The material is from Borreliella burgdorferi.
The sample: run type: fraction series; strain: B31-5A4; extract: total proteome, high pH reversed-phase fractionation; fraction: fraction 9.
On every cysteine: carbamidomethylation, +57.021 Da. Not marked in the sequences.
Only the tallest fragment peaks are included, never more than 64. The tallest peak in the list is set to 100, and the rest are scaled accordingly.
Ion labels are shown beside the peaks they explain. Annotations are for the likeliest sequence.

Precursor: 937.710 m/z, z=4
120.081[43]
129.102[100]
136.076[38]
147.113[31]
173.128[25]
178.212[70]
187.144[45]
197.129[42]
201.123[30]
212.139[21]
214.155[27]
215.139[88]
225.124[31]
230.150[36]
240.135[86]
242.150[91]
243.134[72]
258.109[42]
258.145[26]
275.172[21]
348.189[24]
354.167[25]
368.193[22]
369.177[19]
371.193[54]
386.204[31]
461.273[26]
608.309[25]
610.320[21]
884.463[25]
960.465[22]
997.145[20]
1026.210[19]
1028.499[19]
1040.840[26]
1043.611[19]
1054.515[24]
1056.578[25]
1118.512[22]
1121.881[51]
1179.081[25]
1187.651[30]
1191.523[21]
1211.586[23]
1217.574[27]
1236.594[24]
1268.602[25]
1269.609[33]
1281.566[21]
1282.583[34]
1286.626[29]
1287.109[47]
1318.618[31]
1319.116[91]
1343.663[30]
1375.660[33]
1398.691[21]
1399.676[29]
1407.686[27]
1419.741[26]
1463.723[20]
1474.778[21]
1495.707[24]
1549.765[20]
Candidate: not identified